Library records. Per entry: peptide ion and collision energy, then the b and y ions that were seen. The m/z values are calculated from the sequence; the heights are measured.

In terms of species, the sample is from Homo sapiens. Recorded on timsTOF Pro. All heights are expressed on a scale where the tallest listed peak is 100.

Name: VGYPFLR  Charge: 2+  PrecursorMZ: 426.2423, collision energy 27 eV
(288.203 m/z, 19) "y2"
(435.271 m/z, 24) "y3"
(532.324 m/z, 100) "y4"
(695.388 m/z, 19) "y5"
(752.409 m/z, 51) "y6"

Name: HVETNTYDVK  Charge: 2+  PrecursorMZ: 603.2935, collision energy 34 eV
(237.135 m/z, 100) "b2"
(246.181 m/z, 67) "y2"
(467.225 m/z, 57) "b4"
(524.271 m/z, 39) "y4"
(581.268 m/z, 61) "b5"
(625.319 m/z, 44) "y5"
(682.315 m/z, 42) "b6"
(840.410 m/z, 84) "y7"
(960.406 m/z, 48) "b8"
(969.452 m/z, 54) "y8"
(1068.521 m/z, 29) "y9"

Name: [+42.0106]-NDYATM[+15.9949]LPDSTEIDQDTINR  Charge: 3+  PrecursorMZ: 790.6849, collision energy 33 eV
(289.162 m/z, 90) "y2"
(373.693 m/z, 93) "y6²⁺"
(402.246 m/z, 53) "y3"
(431.207 m/z, 55) "y7²⁺"
(487.749 m/z, 69) "y8²⁺"
(503.294 m/z, 72) "y4"
(552.270 m/z, 57) "y9²⁺"
(602.794 m/z, 41) "y10²⁺"
(618.321 m/z, 100) "y5"
(703.823 m/z, 60) "y12²⁺"
(746.379 m/z, 66) "y6"
(752.350 m/z, 53) "y13²⁺"
(861.406 m/z, 7) "y7"
(974.490 m/z, 43) "y8"
(1103.533 m/z, 18) "y9"
(1166.467 m/z, 24) "b10"

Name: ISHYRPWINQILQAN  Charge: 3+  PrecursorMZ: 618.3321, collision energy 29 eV
(332.156 m/z, 24) "y3"
(445.241 m/z, 28) "y4"
(584.307 m/z, 59) "b9²⁺"
(648.336 m/z, 100) "b10²⁺"
(657.347 m/z, 26) "b5"
(704.878 m/z, 34) "b11²⁺"
(761.420 m/z, 37) "b12²⁺"
(825.449 m/z, 30) "b13²⁺"
(860.968 m/z, 73) "b14²⁺"
(1053.563 m/z, 24) "b8"
(1295.664 m/z, 26) "b10"
(1521.833 m/z, 23) "b12"

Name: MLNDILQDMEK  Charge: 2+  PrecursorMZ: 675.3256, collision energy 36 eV
(407.196 m/z, 48) "y3"
(474.202 m/z, 100) "b4"
(522.223 m/z, 68) "y4"
(587.286 m/z, 62) "b5"
(650.281 m/z, 68) "y5"
(763.365 m/z, 79) "y6"
(876.450 m/z, 52) "y7"
(943.455 m/z, 48) "b8"
(991.477 m/z, 46) "y8"
(1105.519 m/z, 77) "y9"
(1218.604 m/z, 96) "y10"

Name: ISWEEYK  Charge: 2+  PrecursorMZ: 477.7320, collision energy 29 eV
(310.176 m/z, 36) "y2"
(439.219 m/z, 76) "y3"
(568.261 m/z, 77) "y4"
(754.341 m/z, 100) "y5"
(841.373 m/z, 40) "y6"

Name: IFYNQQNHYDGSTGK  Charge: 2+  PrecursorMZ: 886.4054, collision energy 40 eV
(392.214 m/z, 67) "y4"
(449.235 m/z, 72) "y5"
(538.266 m/z, 63) "b4"
(564.262 m/z, 67) "y6"
(727.326 m/z, 75) "y7"
(864.385 m/z, 74) "y8"
(978.428 m/z, 84) "y9"
(1045.485 m/z, 100) "b8"
(1106.486 m/z, 47) "y10"
(1234.545 m/z, 29) "y11"
(1348.588 m/z, 48) "y12"
(1511.651 m/z, 39) "y13"

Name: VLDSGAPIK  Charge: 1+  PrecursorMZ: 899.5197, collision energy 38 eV
(357.250 m/z, 82) "y3"
(543.277 m/z, 100) "b6"
(572.340 m/z, 75) "y6"
(640.330 m/z, 72) "b7"
(687.367 m/z, 71) "y7"

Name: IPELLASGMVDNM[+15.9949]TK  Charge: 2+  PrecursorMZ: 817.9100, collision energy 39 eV
(340.187 m/z, 88) "b3"
(453.271 m/z, 100) "b4"
(509.239 m/z, 92) "y4"
(566.355 m/z, 19) "b5"
(624.266 m/z, 51) "y5"
(637.392 m/z, 39) "b6"
(723.334 m/z, 52) "y6"
(724.424 m/z, 26) "b7"
(781.445 m/z, 60) "b8"
(854.375 m/z, 47) "y7"
(911.396 m/z, 45) "y8"
(912.486 m/z, 41) "b9"
(998.428 m/z, 69) "y9"
(1011.554 m/z, 44) "b10"
(1069.465 m/z, 48) "y10"
(1182.549 m/z, 58) "y11"
(1295.633 m/z, 31) "y12"
(1424.676 m/z, 24) "y13"
(1521.729 m/z, 18) "y14"